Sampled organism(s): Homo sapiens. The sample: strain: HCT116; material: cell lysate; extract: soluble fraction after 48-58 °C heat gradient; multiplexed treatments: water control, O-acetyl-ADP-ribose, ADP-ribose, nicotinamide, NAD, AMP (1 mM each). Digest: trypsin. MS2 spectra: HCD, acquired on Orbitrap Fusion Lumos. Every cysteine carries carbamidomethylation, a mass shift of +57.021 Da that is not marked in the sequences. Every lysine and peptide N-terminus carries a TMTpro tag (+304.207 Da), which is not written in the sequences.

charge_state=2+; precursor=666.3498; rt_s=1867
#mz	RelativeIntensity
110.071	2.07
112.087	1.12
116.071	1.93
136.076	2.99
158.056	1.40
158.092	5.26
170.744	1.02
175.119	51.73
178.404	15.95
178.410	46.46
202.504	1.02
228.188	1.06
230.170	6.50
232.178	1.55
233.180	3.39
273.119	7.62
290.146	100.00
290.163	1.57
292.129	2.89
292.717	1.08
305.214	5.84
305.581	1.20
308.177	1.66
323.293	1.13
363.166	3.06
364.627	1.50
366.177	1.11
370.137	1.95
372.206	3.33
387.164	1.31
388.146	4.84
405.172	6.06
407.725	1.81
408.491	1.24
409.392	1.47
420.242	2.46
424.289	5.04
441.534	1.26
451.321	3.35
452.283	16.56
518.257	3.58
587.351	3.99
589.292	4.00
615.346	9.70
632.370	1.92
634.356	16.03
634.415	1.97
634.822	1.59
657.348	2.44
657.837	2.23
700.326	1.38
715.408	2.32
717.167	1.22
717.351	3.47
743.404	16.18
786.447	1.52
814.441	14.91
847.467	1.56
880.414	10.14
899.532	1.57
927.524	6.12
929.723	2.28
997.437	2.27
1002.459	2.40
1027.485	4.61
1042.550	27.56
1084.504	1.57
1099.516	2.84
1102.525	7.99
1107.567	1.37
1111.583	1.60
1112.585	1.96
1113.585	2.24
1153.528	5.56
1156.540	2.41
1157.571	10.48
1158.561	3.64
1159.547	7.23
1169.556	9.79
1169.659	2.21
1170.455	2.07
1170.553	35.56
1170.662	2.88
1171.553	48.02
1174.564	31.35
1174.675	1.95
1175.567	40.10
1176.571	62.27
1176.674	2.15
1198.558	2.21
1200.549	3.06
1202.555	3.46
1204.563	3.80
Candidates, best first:
1. FYQALDDR | secure
Modified residues: only the fixed ones | Matched intensity: 44% | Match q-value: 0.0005
Ions assigned: 175.12 [y1], 290.15 [y2], 405.17 [y3], 518.26 [y4], 589.29 [y5], 717.35 [y6], 880.41 [y7], 452.28 [b1], 615.35 [b2], 743.40 [b3], 814.44 [b4], 927.52 [b5], 1042.55 [b6], 1157.57 [b7], 158.09 [y1-NH3], 273.12 [y2-NH3], 387.16 [y3-H2O], 388.15 [y3-NH3], 700.33 [y6-NH3], 424.29 [a1], 587.35 [a2], 715.41 [a3], 786.45 [a4], 899.53 [a5], 657.35 [precursor-H2O(2+)], 657.84 [precursor-NH3(2+)], 292.13 [int YQ], 363.17 [int YQA], 112.09 [Imm-R-NH3], 136.08 [Imm-Y], 305.21 [intact tag]